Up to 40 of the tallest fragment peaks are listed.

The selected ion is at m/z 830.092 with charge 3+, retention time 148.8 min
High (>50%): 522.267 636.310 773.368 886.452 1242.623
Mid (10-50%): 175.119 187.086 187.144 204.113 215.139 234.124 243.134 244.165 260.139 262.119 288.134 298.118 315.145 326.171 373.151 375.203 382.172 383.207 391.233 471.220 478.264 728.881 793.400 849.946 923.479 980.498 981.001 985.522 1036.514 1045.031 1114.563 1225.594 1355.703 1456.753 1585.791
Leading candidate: ITWQNFLETIQEVLHNPSYR
Probability correct: 0.99
Formula: C114H170N30O33; Calculated mass: 2487.2547 Da; Share of listed intensity explained: 81%; From protein: Si:ch73-334d15.1 (LOC127373457, A0A8C4ET90); Residues: 443-462; Species: Dicentrarchus labrax; Stretches of unproven order: I1-T2, W3-Q4, P17-Y19
Identified fragments: y4 522.27, y6 773.37, y5 636.31, y7 886.45, y10 1242.62, int WQ 315.15, y8 985.52, y9 1114.56, a2 187.14, y12 1456.75, b2 215.14, y13 1585.79, int TW-CO 260.14, y16++ isotope 981.00, y11 1355.70, int TW 288.13, y12++ 728.88, y1 175.12, int NFL 375.20, int NF 262.12, y15++ 923.48, y14++ 849.95, int NF-CO 234.12, y16++ 980.50, b3-H2O 383.21, y13++ 793.40, int LE 243.13, y10-NH3 1225.59

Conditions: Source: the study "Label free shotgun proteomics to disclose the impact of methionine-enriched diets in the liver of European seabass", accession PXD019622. Source organism: Dicentrarchus labrax. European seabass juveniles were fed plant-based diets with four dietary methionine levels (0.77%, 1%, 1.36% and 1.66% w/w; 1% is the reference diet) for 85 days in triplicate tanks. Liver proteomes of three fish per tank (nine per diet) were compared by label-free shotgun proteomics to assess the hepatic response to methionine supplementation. The digestion used trypsin. Mass spectrometer used: Q Exactive.